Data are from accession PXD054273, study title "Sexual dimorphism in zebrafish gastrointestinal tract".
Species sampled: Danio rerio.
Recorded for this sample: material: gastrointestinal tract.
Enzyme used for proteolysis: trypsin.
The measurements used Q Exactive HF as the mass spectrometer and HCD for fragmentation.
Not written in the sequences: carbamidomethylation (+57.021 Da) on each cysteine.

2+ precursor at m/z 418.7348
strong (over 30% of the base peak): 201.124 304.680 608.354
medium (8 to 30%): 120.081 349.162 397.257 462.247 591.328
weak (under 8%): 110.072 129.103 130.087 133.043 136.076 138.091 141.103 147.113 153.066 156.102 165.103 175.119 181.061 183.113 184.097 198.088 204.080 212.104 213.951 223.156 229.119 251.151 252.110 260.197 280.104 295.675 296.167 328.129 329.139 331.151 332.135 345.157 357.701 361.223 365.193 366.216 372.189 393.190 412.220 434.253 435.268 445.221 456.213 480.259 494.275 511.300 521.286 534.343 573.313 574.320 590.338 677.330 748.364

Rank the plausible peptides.
DLPNHLK (0.99)

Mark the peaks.
y1 at 147.11; y2 at 260.20; y3 at 397.26; y4 at 511.30; y5 at 608.35; y5^2 at 304.68; y6^2 at 361.22; b2 at 229.12; y1-18 at 129.10; y1-17 at 130.09; y4-17 at 494.28; y5-17 at 591.33; y5-17^2 at 296.17; a2 at 201.12; int(PN) at 212.10; int(HL-28) at 223.16; int(HL) at 251.15; int(NH) at 252.11; int(PNH) at 349.16; int(NHL) at 365.19; int(LPNH) at 462.25; immonium H at 110.07

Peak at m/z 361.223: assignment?
The peak at m/z 361.223 is assigned to y6^2, which represents the last 6 residues (LPNHLK), charge 2+.